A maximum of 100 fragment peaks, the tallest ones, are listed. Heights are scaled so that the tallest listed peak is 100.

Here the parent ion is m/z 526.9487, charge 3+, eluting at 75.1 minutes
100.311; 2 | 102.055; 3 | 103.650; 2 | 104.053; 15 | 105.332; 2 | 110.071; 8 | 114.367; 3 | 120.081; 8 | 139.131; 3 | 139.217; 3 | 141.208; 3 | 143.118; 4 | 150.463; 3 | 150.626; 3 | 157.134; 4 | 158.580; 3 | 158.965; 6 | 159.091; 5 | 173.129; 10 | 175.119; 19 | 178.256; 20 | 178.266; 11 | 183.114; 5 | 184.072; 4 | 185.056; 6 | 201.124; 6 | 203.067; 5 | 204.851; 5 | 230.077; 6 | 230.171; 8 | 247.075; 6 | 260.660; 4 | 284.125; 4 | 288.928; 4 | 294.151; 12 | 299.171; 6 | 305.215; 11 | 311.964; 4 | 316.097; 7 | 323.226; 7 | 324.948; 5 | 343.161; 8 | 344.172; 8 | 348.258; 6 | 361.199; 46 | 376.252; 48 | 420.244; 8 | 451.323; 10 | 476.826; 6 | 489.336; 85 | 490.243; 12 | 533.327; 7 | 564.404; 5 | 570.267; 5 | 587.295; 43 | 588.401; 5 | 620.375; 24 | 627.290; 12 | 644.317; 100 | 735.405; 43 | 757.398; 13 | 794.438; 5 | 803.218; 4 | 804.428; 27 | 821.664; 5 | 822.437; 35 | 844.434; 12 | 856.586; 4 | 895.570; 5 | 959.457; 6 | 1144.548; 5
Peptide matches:
* (+304.21)-ALMDSLGPEWR - confident
Modifications: a TMTpro tag on the N-terminus | Molecular formula: C64[13C]7H112N16[15N]2O20S | Calculated mass: 1577.8197 Da | Intensity explained: 74% | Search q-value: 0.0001 | Source protein: Mitochondrial import receptor subunit TOM34 (Tomm34, Q9CYG7) | Taxon: Mus musculus
Matched peaks:
- 644.32: y5+
- 489.34: b2+
- 376.25: b1+
- 361.20: y2+
- 587.30: y4+
- 735.41: b4+
- 822.44: b5+
- 804.43: b5-H2O+
- 620.38: b3+
- 175.12: y1+
- 104.05: M immonium
- 757.40: y6+
- 294.15: y4++
- 627.29: y5-NH3+
- 490.24: y3+
- 844.43: y7+
- 305.22: whole tag
- 173.13: int. SL-CO
- 344.17: y2-NH3+
- 959.46: y8+
- 348.26: a1+
- 185.06: int. DS-H2O
- 201.12: int. SL
- 247.08: int. MD
- 159.09: W immonium
- 570.27: y4-NH3+
- 183.11: int. SL-H2O
- 203.07: int. DS
- 794.44: a5+
- 284.13: int. GPE
- 102.06: E immonium

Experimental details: The biological source of the sample is Mus musculus. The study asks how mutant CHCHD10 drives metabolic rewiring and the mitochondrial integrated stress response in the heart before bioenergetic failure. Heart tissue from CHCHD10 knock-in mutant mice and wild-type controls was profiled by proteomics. The protease used was trypsin. Instrument: Orbitrap Fusion Lumos (fragmentation by HCD).